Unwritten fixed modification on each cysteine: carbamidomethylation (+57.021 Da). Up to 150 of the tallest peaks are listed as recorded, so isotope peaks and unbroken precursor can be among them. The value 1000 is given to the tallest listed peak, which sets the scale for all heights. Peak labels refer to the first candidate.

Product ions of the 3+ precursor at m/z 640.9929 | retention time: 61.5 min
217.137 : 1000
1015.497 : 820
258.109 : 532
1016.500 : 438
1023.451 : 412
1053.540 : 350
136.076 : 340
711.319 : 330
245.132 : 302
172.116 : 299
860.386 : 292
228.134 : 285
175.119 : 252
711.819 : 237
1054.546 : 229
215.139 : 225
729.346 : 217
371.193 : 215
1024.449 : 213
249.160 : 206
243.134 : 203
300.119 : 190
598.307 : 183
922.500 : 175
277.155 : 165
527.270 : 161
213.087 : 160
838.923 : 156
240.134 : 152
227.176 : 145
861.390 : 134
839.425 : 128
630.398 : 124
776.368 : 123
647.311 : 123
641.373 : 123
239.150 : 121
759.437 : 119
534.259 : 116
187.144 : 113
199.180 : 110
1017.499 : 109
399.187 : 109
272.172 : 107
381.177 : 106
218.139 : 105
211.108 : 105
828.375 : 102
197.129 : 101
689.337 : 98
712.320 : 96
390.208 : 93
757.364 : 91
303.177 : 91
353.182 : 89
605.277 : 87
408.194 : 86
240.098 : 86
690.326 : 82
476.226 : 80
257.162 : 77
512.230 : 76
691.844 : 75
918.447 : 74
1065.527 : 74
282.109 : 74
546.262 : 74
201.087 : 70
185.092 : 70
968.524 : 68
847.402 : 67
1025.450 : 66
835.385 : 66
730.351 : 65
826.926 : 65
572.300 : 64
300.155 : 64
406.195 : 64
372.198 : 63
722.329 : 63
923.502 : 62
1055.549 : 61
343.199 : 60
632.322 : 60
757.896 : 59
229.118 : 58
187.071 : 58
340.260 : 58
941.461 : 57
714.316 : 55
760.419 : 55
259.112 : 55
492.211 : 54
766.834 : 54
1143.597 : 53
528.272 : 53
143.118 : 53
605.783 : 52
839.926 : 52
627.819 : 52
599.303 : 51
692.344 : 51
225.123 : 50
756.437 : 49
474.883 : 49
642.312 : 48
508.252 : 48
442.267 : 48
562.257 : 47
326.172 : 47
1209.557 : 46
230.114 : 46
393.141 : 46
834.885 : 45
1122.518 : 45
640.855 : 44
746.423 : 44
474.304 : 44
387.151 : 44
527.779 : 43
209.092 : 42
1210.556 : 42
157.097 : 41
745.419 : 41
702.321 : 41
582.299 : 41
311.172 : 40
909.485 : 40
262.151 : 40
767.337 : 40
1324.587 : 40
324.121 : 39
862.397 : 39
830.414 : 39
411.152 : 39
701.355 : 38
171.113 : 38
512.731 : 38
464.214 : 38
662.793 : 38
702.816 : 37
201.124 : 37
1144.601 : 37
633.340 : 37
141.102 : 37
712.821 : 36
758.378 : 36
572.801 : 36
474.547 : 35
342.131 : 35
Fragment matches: y1 +R (175.119); y3 +WD (476.226); y5 +GV (632.322); y6 +G (689.337); y7 +S (776.368); y8 +A (847.402); y9 +A (918.447); y10 +P (1015.497); y10++ (508.252); y11 +K (1143.597); y11++ (572.300); y15++ (838.923); b2 +MI (245.132); b3 +Y (408.194); y12-NH3++ (627.819); y13-H2O++ (691.844); y15-NH3++ (830.414); a2 (217.137); int(AAS) (230.114); int(PAA) (240.134); int(YLE) (406.195); Y immonium (136.076); a2 13C (218.139); y11++ 13C (572.801); y13-H2O++ 13C (692.344); y15++ 13C (839.425); y15++ 13C2 (839.926); y10 13C (1016.500); y10 13C2 (1017.499); y11 13C (1144.601)
Matches:
1. MIYLEQKPAASGGVWDR - high, 99%
Mods: none | Calculated mass: 1919.9564 Da | Error: +0.3 ppm | Intensity explained: 30% | Protein's organism: Paracoccus denitrificans | Measured neutral mass: 1919.957 Da | Stretches of unproven order: M1-I2, L4-Q6, G13-V14, W15-D16
Probably mixed in: LDAAYLSAEVAR, charge 2, m/z 639.84; its peaks: b2 (229.118); b3 (300.155); b4 (371.193); b5 (534.259); y7 (745.419)

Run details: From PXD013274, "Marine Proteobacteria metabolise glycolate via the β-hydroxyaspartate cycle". The specimen is from Paracoccus denitrificans PD1222. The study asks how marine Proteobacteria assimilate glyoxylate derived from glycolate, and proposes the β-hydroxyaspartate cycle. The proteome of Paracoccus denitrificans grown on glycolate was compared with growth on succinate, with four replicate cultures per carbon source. Mid-exponential cells in minimal medium with succinate or glycolate; SDS lysis with heat and sonication, TCEP reduction, iodoacetamide alkylation, SP3 cleanup, trypsin digestion, C18 desalting; LC-MS/MS on Q Exactive. Digestion: trypsin. The instrument in this experiment was Q Exactive.